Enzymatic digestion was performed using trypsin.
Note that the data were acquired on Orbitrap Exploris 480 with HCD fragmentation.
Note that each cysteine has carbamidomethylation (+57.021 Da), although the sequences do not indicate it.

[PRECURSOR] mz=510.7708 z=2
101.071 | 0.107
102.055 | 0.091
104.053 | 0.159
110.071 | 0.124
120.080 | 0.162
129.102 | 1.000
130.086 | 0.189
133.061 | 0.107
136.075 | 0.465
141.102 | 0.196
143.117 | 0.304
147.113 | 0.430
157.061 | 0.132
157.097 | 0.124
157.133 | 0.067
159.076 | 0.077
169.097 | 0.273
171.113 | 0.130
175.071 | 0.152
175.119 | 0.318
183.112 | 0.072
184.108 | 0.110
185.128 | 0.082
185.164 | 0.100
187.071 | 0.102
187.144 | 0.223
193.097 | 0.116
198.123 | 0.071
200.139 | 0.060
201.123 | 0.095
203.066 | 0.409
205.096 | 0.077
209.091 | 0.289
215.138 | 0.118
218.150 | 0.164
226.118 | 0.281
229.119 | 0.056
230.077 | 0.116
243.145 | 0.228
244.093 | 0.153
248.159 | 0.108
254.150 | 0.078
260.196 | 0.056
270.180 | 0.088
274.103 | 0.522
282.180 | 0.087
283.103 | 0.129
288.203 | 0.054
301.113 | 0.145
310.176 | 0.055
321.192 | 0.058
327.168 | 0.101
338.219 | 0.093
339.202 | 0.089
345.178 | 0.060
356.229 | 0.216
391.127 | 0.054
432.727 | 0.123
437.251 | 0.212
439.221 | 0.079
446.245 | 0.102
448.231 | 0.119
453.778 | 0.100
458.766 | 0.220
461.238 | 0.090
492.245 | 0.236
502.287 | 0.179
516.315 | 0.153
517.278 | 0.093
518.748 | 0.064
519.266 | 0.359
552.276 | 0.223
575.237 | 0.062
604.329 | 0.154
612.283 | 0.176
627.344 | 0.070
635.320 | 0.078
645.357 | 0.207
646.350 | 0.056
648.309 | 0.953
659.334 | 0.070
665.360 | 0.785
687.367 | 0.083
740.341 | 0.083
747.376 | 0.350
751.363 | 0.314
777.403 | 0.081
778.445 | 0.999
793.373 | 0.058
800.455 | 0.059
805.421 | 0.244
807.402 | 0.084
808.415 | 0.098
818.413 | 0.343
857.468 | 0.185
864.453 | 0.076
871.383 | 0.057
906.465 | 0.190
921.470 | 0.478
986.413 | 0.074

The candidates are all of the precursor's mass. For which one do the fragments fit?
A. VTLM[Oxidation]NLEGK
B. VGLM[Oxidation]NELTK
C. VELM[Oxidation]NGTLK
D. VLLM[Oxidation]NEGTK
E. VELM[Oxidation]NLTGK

The answer is B. Per candidate, the matched b and y ions number 4 for A, 10 for B, 5 for C, 4 for D and 4 for E.

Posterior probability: 0.99
Annotated peaks: immonium E at 102.055 | immonium M at 104.053 | a(2)+ at 129.102 | y(1)-NH3+ at 130.086 | y(1)+ at 147.113 | b(2)+ at 157.097 | y(2)+ at 248.159 | b(3)+ at 270.180 | y(7)++ at 432.727 | y(8)++ at 461.238 | y(5)+ at 604.329 | y(6)-CH4SO+ at 687.367 | y(6)+ at 751.363 | y(7)-CH4SO+ at 800.455 | y(8)-CH4SO+ at 857.468 | y(7)+ at 864.453 | y(8)+ at 921.470
Probable second peptide in the scan: SDAVEASWR/2 at m/z 510.74, with y(1)+ at 175.119 | b(2)+ at 203.066 | b(3)+ at 274.103 | y(3)+ at 448.231 | y(4)+ at 519.266 | y(5)+ at 648.309 | y(6)+ at 747.376 | y(7)+ at 818.413